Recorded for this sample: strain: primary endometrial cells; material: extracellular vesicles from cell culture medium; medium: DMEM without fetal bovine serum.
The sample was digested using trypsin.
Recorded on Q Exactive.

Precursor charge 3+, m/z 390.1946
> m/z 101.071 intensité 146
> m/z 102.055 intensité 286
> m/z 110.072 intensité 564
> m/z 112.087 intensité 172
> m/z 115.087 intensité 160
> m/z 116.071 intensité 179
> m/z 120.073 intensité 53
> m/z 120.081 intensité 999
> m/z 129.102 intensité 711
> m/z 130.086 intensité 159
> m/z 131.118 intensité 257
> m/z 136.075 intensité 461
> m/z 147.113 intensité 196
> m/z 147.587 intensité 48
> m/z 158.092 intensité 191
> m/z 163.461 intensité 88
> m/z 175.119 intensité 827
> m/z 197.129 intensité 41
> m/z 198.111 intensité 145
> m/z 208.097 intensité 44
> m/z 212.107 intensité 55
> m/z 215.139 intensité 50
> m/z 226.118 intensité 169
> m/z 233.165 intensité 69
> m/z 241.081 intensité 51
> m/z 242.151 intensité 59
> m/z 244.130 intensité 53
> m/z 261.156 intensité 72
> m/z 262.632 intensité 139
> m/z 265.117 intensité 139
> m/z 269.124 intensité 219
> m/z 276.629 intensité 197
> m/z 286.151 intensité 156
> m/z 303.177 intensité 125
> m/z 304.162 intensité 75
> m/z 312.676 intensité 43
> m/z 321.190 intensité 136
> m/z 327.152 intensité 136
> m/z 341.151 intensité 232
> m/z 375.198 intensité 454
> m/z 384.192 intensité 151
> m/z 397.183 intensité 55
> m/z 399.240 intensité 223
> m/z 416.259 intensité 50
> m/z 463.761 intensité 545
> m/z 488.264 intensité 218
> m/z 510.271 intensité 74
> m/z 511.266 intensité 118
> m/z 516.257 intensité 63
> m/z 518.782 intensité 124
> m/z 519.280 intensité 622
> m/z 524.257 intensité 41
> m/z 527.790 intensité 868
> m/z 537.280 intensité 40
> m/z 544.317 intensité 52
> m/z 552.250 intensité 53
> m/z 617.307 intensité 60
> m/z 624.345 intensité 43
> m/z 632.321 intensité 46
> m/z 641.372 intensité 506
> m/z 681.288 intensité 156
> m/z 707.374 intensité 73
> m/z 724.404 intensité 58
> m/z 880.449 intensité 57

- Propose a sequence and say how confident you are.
  HREEELAER - confident

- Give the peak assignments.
  - 175.12: y(1)
- 304.16: y(2)
- 375.20: y(3)
- 516.26: y(8)++
- 147.59: b(2)++
- 212.11: b(3)++
- 552.25: b(4)
- 276.63: b(4)++
- 681.29: b(5)
- 341.15: b(5)++
- 158.09: y(1)-NH3
- 286.15: y(2)-H2O
- 524.26: a(4)
- 384.19: precursor-H2O+++
- 102.06: imm(E)
- 110.07: imm(H)
- 112.09: imm(R-NH3)